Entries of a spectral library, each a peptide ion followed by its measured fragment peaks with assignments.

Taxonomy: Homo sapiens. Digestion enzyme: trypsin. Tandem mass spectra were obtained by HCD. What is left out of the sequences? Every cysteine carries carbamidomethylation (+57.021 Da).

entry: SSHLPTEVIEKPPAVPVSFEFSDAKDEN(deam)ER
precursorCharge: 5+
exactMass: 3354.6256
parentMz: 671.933
x: [312.130, 425.214, 304.161, 169.133, 787.833, 1064.453, 793.434, 235.107, 207.112, 120.081, 365.218, 266.149, 663.257, 1211.525, 862.388, 1093.558, 129.102, 493.314, 1161.647, 752.359, 294.120, 743.899, 197.128, 364.150, 394.245, 1062.592, 956.501, 885.903, 977.426, 851.429, 448.293, 397.221, 791.358, 622.360, 744.324, 249.124, 277.118, 1162.666, 284.161, 540.305, 548.233, 431.699, 349.224, 367.677, 1340.578, 175.119, 1133.666, 735.445, 1027.538, 159.092, 837.875, 110.071, 200.141, 964.515, 1271.518, 511.220, 1466.804, 342.712, 560.272, 1902.754, 850.600, 337.224, 469.432, 1110.610]
height: [100, 78, 75, 66, 46, 36, 35, 34, 32, 31, 27, 27, 26, 26, 25, 22, 22, 21, 21, 20, 19, 19, 19, 19, 18, 17, 17, 17, 16, 16, 16, 15, 15, 15, 15, 14, 14, 14, 14, 12, 12, 12, 12, 11, 11, 10, 10, 10, 10, 10, 9, 9, 9, 8, 8, 8, 8, 8, 8, 7, 7, 6, 6, 6]
annotation: ["b3", "b4", "y2", "VP-CO internal", "y13++", "y9", "b15++", "SF internal", "SF-CO internal", "Imm-F", "PPAV internal", "PPA internal", "y5", "y10", "y7", "b10", null, null, null, "b7", "b3-H2O", "b14++", "VP internal", "SFE internal", "KPPA internal", null, null, "y15++", "y8", "b8", null, "a4", "y6", null, "y12++", "FE-CO internal", "FE internal", null, "PVS internal", "PTEVI internal", "y4", "y7++", null, "b7-H2O++", "y11", "y1", null, null, null, null, null, "Imm-H", "AK internal", "b9", null, "SFEF internal", null, null, "PVSFE internal", null, null, null, null, null]
Match probability: 99%

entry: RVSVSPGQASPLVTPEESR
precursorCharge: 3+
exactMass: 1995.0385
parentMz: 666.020
x: [1027.544, 136.076, 718.338, 529.310, 817.407, 617.290, 969.513, 811.444, 612.300, 283.141, 441.744, 183.150, 211.145, 930.388, 930.491, 514.276, 683.383, 511.300, 882.480, 941.520, 903.420, 831.321, 1114.577, 1093.454, 406.225, 740.361, 951.499, 416.164, 350.709, 546.189, 723.330, 476.255, 442.278, 309.148, 451.701, 854.487, 172.108, 129.103, 101.072, 175.119, 262.152, 228.135, 465.699, 310.213, 485.261, 433.231, 659.272, 299.139, 1066.483, 234.146, 674.313, 355.161, 1185.617, 387.654, 1003.442, 524.780, 774.301, 110.072, 657.806, 281.071, 147.113, 1179.651, 615.790, 342.196]
height: [100, 66, 55, 53, 52, 51, 50, 28, 27, 24, 24, 23, 21, 21, 20, 19, 19, 18, 18, 17, 16, 16, 15, 15, 14, 13, 13, 13, 13, 13, 12, 12, 12, 12, 10, 10, 10, 10, 10, 10, 10, 9, 9, 9, 8, 8, 8, 8, 8, 7, 7, 7, 7, 7, 7, 6, 6, 6, 6, 6, 5, 5, 5, 5]
annotation: ["y9", null, "y6", "b5", "y7", "y5", "b10", "b8", null, "PGQ internal", "b9++", "PL-CO internal", "PL internal", null, "y8", "y9++", "b7", "b5-H2O", "b9", "a10", null, null, "y10", null, "b8++", null, "b10-H2O", null, null, null, null, "b10-H2O++", "b4", "y5++", null, "a9", "b3++", null, "Imm-Q", "y1", "y2", null, null, "PLV internal", "b10++", "b9-NH3++", null, null, null, null, null, null, "y11", null, null, "b11-H2O++", null, null, null, null, null, "b12", null, "b7++"]
Match probability: 99%

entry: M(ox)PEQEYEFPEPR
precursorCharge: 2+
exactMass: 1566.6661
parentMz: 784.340
x: [272.171, 136.076, 645.334, 937.444, 193.096, 221.092, 774.382, 498.265, 181.097, 1055.510, 601.307, 246.155, 263.103, 175.119, 120.081, 1194.551, 1066.484, 374.137, 1323.577, 818.357, 365.182, 1177.511, 245.095, 1249.550, 137.116, 931.439, 227.102, 1205.495, 237.123, 1002.476, 292.130, 155.081, 129.102, 1204.495, 416.244, 212.103, 761.331, 390.164, 240.097, 319.107, 212.149, 129.066, 235.106, 298.211, 709.927, 421.168, 217.098, 828.112, 187.107, 258.108, 583.307, 355.160, 143.081, 383.192, 282.106, 336.155, 255.146, 261.122, 237.086, 293.112, 310.143, 320.161, 186.999, 133.043]
height: [100, 79, 61, 49, 49, 48, 45, 45, 43, 43, 42, 36, 35, 32, 32, 32, 30, 29, 18, 18, 18, 17, 17, 16, 16, 16, 16, 15, 15, 15, 14, 13, 13, 13, 12, 11, 11, 11, 11, 11, 11, 11, 11, 10, 10, 10, 10, 10, 9, 9, 9, 9, 9, 9, 9, 8, 8, 8, 8, 8, 8, 7, 7, 7]
annotation: ["y2", "Imm-Y", "y5", "y7", null, null, "y6", "y4", "b2-CH4SO", null, null, null, null, "y1", "Imm-F", "y9", "y8", "b3", "y10", null, null, "y9-NH3", "b2", null, null, null, "PE internal", null, null, null, null, null, null, null, null, null, null, null, "EQ-H2O internal", null, null, null, null, null, null, "QEY internal", "a2", null, null, "EQ internal", null, "PEQ internal", null, null, null, null, "y2-NH3", null, null, "EY internal", null, null, null, null]
Match probability: 99%